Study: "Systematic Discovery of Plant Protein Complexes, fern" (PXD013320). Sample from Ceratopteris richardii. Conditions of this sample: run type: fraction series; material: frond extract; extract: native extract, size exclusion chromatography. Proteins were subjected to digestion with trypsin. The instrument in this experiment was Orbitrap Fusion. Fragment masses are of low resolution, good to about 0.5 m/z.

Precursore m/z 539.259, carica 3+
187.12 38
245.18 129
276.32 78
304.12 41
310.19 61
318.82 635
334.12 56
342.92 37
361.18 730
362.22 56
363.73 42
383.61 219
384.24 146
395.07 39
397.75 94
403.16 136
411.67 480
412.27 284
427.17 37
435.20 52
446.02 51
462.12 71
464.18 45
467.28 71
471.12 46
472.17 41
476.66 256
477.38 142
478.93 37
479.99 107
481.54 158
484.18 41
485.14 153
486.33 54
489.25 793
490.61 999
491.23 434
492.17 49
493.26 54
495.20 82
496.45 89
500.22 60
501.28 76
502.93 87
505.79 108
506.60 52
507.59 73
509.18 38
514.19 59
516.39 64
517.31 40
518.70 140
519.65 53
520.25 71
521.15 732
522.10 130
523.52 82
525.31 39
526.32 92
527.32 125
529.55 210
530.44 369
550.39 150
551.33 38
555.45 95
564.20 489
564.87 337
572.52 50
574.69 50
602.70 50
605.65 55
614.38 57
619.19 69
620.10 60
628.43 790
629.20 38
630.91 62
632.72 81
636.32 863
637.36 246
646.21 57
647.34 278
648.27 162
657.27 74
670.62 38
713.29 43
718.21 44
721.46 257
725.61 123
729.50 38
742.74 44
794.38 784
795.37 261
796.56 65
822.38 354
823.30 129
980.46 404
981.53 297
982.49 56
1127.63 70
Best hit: DRLDFFWFQGER (confident)
Mods: none
Calculated mass: 1614.7579 Da
Intensity explained: 56%
Source protein: Uncharacterized protein (KP509_21G072300, A0A8T2SBT5)
Location: 92-103
Fragment ions: 245.18 (y4++) | 304.12 (y2) | 318.82 (y5++) | 361.18 (y3) | 362.22 (y3 isotope) | 397.75 (b6++) | 411.67 (y6++) | 485.14 (y7++) | 489.25 (y4) | 490.61 (b7++) | 500.22 (b4) | 555.45 (b8-H2O++) | 564.20 (b8++) | 628.43 (b9++) | 636.32 (y5) | 637.36 (y5 isotope) | 647.34 (b5) | 721.46 (b11++) | 794.38 (b6) | 795.37 (b6 isotope) | 822.38 (y6) | 823.30 (y6 isotope) | 980.46 (b7) | 981.53 (b7 isotope) | 1127.63 (b8)